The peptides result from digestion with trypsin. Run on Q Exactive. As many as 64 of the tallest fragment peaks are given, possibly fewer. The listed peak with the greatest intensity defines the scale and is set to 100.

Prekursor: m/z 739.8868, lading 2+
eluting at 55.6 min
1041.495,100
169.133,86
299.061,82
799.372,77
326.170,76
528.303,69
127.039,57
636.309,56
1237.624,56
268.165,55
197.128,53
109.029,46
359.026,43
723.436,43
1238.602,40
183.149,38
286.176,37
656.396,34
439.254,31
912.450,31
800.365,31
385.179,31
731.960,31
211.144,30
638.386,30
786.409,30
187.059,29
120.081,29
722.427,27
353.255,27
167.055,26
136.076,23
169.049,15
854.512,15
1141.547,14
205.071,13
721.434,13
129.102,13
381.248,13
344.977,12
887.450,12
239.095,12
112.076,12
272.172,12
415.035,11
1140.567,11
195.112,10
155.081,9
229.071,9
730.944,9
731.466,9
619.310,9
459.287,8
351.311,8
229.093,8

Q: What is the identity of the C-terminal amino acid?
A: Arginine (R).

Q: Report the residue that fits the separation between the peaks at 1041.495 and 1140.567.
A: With a residue mass of 99.068, valine (V) matches the gap of 99.072.

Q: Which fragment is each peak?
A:
* 272.17 = y2
* 636.31 = y6
* 799.37 = y7
* 912.45 = y8
* 1041.50 = y9
* 1140.57 = y10
* 1237.62 = y11
* 619.31 = y11^2
* 268.17 = int(GIP)
* 326.17 = int(PVE)
* 439.25 = int(IPVE)
* 136.08 = immonium Y

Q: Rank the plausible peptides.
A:
#1 AGIPVELYGYGSPR (prob. 99%)

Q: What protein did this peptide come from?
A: feruloyl esterase (AFUA_5G02040, Q4WE77, Aspergillus fumigatus), residues 194 to 207.

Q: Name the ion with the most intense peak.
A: m/z 1041.495 represents y9, namely the last 9 residues (ELYGYGSPR), charge 1+.

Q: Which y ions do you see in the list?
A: y2, y6, y7, y8, y9, y10 and y11.

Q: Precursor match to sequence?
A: Theoretical m/z = 739.8855, thus error = +1.7 ppm.